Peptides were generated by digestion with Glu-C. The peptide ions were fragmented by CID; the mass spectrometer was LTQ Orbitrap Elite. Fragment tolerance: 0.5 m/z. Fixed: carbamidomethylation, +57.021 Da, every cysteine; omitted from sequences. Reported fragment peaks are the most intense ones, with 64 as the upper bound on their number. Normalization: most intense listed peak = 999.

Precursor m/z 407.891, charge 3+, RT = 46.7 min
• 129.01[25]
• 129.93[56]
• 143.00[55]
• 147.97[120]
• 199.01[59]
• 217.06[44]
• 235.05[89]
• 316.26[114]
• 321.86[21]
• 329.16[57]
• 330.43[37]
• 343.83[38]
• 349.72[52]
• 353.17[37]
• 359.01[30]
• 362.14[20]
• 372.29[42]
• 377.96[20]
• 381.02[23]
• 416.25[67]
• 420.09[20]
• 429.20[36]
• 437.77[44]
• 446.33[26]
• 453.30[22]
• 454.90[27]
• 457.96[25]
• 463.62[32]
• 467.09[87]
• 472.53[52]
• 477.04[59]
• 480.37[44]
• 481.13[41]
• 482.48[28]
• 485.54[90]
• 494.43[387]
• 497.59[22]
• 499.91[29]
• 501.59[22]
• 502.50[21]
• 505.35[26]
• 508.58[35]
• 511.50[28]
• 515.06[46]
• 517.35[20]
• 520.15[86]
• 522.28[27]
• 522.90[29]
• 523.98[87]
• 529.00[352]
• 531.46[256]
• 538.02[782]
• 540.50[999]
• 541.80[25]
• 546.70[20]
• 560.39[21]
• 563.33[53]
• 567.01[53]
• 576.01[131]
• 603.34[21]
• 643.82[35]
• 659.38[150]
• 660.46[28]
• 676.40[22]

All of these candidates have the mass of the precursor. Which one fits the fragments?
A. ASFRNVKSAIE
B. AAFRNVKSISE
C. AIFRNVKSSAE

Option B. Series b and y, matched ions: 5 for A, 14 for B and 4 for C.

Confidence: almost certain, 99%
Ion assignments: 540.50 y9 2+ | 538.02 b10 2+ | 494.43 b9 2+ | 529.00 b10-H2O 2+ | 531.46 y9-H2O 2+ | 659.38 b6 | 576.01 y10 2+ | 147.97 y1 | 485.54 b9-H2O 2+ | 235.05 y2 | 467.09 y8 2+ | 143.00 b2 | 563.33 y5 | 660.46 b6 13C | 446.33 b4 | 560.39 b5